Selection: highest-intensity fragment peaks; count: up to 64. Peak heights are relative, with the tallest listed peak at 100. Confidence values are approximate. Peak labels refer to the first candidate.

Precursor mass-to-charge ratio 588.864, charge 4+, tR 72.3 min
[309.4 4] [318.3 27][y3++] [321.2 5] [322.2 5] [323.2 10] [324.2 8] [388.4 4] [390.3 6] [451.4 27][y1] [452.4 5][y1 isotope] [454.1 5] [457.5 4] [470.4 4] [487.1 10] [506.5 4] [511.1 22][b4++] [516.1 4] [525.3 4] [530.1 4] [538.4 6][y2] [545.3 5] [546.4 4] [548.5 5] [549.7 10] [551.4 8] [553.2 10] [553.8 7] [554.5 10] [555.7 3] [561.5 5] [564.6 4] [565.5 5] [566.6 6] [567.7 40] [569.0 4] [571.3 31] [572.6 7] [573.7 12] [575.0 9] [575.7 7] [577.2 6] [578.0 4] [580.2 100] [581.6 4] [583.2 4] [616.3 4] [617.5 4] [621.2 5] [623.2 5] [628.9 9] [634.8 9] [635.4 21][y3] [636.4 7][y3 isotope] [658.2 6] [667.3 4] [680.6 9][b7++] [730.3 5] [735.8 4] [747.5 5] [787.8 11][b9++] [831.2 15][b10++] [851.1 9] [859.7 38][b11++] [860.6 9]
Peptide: [TMTpro]-LGLK[TMTpro]PLEVDSGPSK[TMTpro]
Conf.: very high, 99%
Modifications: a TMTpro tag on the N-terminus, a TMTpro tag on K4 and a TMTpro tag on K14; Monoisotopic mass: 2351.4246 Da; Bonds covered: 7 of 13; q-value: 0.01; Protein match: LD23187p (Dmel\CG6686, Q95TU2); Residues: 291-304; Organism: Drosophila melanogaster; Observed mass: 2351.427 Da; Residues the ladder does not order: L1-K4, P5-E7, V8-D9

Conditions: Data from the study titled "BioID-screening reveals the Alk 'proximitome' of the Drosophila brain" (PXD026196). Sampled organism(s): Drosophila melanogaster. Recorded for this sample: material: larval brain; extract: streptavidin pull-down of biotinylated proteins. Proteins were proteolysed with trypsin. The measurements used Orbitrap Fusion Lumos as the mass spectrometer and CID for fragmentation. Fragment masses are of low resolution, good to about 0.5 m/z.